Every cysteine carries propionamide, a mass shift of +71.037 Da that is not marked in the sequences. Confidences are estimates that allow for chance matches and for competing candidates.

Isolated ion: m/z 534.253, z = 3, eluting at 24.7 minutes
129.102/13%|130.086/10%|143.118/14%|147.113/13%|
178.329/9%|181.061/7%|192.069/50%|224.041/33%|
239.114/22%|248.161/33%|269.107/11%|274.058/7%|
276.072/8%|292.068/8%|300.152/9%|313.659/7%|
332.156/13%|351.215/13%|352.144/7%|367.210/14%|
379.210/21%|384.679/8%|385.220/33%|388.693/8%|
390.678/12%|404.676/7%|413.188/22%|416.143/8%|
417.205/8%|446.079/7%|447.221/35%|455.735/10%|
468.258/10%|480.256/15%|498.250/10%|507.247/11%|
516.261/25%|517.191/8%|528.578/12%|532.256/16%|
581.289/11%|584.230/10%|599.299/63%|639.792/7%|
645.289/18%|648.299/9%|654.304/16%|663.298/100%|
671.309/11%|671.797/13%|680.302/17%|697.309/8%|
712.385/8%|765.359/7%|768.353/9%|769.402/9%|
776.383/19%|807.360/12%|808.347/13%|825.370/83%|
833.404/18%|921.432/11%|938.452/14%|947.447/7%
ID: AGIHTCNGLMM[+15.9949]HTK, probability 0.55; AGIHTCNGLM[+15.9949]MHTK, probability 0.40
The doubt is over which residue is modified.
Measured neutral mass: 1599.737 Da
Fragment assignments for the first candidate:
663.30 y5
825.37 b8
599.30 y5-64
385.22 y3
248.16 y2
413.19 b8^2
239.11 int(HT)
379.21 b4
776.38 y6
833.40 y7
645.29 y5-18
680.30 y11^2
532.26 y4
654.30 b6
480.26 b5
938.45 b9
367.21 y3-18
351.22 a4
808.35 b8-17
332.16 y5^2
147.11 y1
129.10 y1-18
671.80 y11-17^2
807.36 b8-18
528.58 prec-17^3
921.43 b9-17
130.09 y1-17
468.26 y4-64
769.40 y7-64
300.15 y5-64^2
768.35 b7
388.69 y6^2
417.21 y7^2
416.14 int(MM[+15.9949]H)
517.19 int(MM[+15.9949]HT)
384.68 b7^2
712.39 y6-64
947.45 y8
765.36 y13^2
404.68 b8-17^2

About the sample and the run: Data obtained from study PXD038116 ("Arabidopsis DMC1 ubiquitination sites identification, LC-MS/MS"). Sample details: organism: Arabidopsis thaliana; material: recombinant DMC1 protein purified from Escherichia coli; treatment: in vitro ubiquitination assay. The enzyme used for digestion was trypsin. The measurements were made on Orbitrap Fusion Lumos.